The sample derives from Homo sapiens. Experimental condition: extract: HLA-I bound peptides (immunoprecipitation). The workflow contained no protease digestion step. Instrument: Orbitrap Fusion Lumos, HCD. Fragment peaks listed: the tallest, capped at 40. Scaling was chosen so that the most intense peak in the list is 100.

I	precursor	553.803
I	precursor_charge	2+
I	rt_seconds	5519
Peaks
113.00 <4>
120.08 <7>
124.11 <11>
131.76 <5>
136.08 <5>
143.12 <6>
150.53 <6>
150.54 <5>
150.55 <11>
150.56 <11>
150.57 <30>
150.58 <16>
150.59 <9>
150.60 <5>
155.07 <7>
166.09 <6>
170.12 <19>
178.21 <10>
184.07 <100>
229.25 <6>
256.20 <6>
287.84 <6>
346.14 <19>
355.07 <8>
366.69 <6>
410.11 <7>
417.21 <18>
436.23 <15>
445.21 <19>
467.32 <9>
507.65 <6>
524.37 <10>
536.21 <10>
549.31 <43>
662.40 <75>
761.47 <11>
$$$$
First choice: (pyro)-QYAVLLNRF
Confidence: 99%
Also possible: none
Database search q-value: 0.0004
From protein: tRNA (cytosine(34)-C(5))-methyltransferase, mitochondrial (NSUN3, Q9H649)
Location: 51-59
Matched peaks: 166.09 (y1); 436.23 (y3); 549.31 (y4); 662.40 (y5); 761.47 (y6); 346.14 (b3); 445.21 (b4); 417.21 (a4); 120.08 (F immonium); 136.08 (Y immonium)